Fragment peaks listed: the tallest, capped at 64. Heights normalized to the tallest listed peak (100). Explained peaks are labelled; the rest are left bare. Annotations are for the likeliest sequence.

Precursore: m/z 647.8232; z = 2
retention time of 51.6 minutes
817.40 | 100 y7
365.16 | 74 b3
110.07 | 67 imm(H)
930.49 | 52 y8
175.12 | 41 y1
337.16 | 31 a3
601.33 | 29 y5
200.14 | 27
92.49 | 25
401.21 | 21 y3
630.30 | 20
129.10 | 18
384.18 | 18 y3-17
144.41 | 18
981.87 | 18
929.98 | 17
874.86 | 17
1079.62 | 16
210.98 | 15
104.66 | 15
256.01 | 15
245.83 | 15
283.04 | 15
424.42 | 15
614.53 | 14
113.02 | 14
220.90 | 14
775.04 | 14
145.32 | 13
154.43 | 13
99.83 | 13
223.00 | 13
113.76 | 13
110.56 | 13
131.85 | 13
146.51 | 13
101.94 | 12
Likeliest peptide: [Acetyl]-ANHLSESLPER
Confidence in the match: almost certain
Chemical formula: C54H87N17O20 | Theoretical neutral mass: 1293.6313 Da | Bonds covered: 5 of 10 | Order taken from the database: A1-H3, S5-E6, S7-L8, P9-E10

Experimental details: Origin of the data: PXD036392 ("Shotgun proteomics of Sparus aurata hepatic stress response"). Organism of origin: Sparus aurata. Sample conditions: material: liver; trial: net handling; time: 45 days. Digestion of the proteins employed trypsin. Note that the instrument was Q Exactive.